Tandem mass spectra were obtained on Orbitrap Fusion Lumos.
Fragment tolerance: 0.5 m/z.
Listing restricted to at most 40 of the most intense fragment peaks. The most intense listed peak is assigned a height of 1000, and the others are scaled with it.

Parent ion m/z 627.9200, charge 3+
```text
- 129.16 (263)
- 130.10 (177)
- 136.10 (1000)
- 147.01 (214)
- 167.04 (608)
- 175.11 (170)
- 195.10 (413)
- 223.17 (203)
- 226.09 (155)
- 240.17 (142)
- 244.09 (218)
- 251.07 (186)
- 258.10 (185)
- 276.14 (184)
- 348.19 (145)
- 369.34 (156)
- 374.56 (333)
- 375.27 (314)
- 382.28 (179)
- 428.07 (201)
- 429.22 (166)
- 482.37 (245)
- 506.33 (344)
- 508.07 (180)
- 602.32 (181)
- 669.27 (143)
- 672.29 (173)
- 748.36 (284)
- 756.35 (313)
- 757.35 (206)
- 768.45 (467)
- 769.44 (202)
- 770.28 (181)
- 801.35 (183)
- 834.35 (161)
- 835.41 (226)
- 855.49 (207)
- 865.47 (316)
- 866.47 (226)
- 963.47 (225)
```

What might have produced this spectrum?
DKDS[Phospho]EDEQVSYMVEK (prob. 0.99)

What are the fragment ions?
- 129.16: y1-H2O
- 136.10: imm. Y
- 147.01: y1
- 226.09: b2-H2O
- 244.09: b2
- 258.10: y2-H2O
- 276.14: y2
- 375.27: y3
- 428.07: y7^2 or b4-H3PO4
- 506.33: y4
- 508.07: b4-H2O
- 669.27: y5
- 672.29: b6-H3PO4
- 756.35: y6
- 801.35: b7-H3PO4
- 855.49: y7

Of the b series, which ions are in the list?
b2.

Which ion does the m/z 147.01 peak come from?
The peak at m/z 147.01 comes from y1, that is, the last residue (K), charge 1+.

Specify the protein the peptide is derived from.
E3 ubiquitin-protein ligase DZIP3 (Dzip3, Q7TPV2), residues 672 to 686.